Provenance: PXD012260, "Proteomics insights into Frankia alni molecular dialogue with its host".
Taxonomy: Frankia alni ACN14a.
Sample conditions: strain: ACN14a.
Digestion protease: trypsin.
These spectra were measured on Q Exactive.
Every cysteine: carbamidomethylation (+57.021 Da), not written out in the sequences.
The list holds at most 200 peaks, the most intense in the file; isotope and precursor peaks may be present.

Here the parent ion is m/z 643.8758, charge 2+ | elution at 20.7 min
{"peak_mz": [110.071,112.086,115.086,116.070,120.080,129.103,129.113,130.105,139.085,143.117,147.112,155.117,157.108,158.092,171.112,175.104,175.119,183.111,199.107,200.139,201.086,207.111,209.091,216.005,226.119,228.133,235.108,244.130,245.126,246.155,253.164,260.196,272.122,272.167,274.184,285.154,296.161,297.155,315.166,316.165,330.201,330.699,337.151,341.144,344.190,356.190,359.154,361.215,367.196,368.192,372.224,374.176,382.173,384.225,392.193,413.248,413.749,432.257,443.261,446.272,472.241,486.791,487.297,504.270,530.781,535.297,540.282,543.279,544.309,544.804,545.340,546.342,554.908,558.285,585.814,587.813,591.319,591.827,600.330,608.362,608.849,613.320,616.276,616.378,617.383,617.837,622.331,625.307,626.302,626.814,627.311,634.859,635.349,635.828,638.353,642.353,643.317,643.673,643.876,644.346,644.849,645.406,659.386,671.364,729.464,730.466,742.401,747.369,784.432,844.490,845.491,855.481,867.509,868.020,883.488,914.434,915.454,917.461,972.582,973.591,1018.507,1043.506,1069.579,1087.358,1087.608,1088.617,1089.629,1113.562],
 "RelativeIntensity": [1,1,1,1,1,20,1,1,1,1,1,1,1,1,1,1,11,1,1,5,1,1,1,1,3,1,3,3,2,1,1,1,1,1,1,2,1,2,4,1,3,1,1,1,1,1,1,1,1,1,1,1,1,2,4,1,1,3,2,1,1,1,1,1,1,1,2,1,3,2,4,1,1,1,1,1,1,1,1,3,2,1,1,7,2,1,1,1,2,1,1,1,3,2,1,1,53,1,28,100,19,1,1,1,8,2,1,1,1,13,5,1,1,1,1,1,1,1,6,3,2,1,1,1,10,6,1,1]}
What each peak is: y1 175.119, y2 274.184, y3 361.215, y4 432.257, y5 545.340, y6 616.378, y7 729.464, y8 844.490, y9 972.582, y9 2+ 486.791, y10 1087.608, y10 2+ 544.309, y11 2+ 608.362, b2 200.139, b3 315.166, b4 443.261, b5 558.285, b6 671.364, b7 742.401, b8 855.481, y1-H2O 157.108, y1-NH3 158.092, y3-NH3 344.190, y8-H2O 2+ 413.749, y10-H2O 1069.579, y10-H2O 2+ 535.297, b2-NH3 183.111, b3-H2O 297.155, b5-H2O 540.282, p-H2O 2+ 634.859, p-NH3 2+ 635.349, p 2+ 643.876, internal KD 244.130, internal DKD 359.154, internal KDK 372.224, internal DKDL 472.241, imm. R-NH3 112.086, imm. R 129.113, y9 2+ isotope 487.297, y5 isotope 546.342, y6 isotope 617.383, y7 isotope 730.466, y8 isotope 845.491, y9 isotope 973.591, y10 isotope 1088.617, y10 2nd isotope 1089.629
Potential peptides:
1. AKDKDLALASVR (99%)
Molecular formula: C55H99N17O18
Mass error: +1.3 ppm
Share of listed intensity explained: 38%
Backbone bonds with an ion: 11 of 11
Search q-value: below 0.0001
Protein: Amidohydrolase-related domain-containing protein (FRAAL3478, Q0RK38)
Location: 119-130
Observed mass: 1285.737 Da
Order not fixed by the main ion series: none